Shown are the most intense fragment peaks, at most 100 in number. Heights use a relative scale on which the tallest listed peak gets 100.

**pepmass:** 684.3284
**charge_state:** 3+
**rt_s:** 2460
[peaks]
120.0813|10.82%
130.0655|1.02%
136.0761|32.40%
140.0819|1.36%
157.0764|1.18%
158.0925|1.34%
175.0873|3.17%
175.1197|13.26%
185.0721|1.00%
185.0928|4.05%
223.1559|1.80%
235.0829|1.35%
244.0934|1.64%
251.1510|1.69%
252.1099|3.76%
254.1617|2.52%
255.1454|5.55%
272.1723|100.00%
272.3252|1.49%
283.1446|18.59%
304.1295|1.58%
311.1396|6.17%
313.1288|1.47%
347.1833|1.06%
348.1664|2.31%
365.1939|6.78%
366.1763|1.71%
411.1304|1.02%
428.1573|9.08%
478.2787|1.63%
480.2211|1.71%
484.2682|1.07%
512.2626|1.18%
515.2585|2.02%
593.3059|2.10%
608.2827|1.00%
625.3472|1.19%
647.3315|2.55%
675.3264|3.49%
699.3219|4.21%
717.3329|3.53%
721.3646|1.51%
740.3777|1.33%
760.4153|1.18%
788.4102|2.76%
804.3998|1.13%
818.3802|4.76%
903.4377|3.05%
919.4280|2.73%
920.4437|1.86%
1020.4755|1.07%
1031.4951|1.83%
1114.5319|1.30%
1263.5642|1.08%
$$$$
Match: YFLNHIDQTTTW(+15.99)QDPR (confidence 0.90)
PTMs: oxidation on W12
Calculated monoisotopic mass: 2049.9545 Da
Mass error: +4.3 ppm
Backbone bonds with an ion: 11 of 15
Taxon: Homo sapiens
Measured neutral mass: 2049.963 Da
Explained peaks: 120.0813 imm F; 136.0761 imm Y; 158.0925 y1-NH3; 175.1197 y1; 223.1559 internal HI-CO; 244.0934 internal DQ; 251.1510 internal HI; 252.1099 internal NH; 254.1617 y2-H2O; 255.1454 y2-NH3; 272.1723 y2; 283.1446 a2; 304.1295 internal TW(+15.99); 311.1396 b2; 365.1939 internal LNH; 366.1763 internal HID; 478.2787 internal LNHI; 480.2211 internal NHID; 512.2626 internal FLNH; 515.2585 y4; 647.3315 a5; 675.3264 b5; 699.3219 y5-H2O; 717.3329 y5; 760.4153 a6; 788.4102 b6; 818.3802 y6; 903.4377 b7; 919.4280 y7; 1020.4755 y8; 1031.4951 b8; 1114.5319 b9-H2O; 1263.5642 y10

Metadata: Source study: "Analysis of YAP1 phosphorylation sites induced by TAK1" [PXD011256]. Sample origin: Homo sapiens. The peptides come from proteins digested with trypsin. Fragmentation by HCD; spectra measured on LTQ Orbitrap Elite.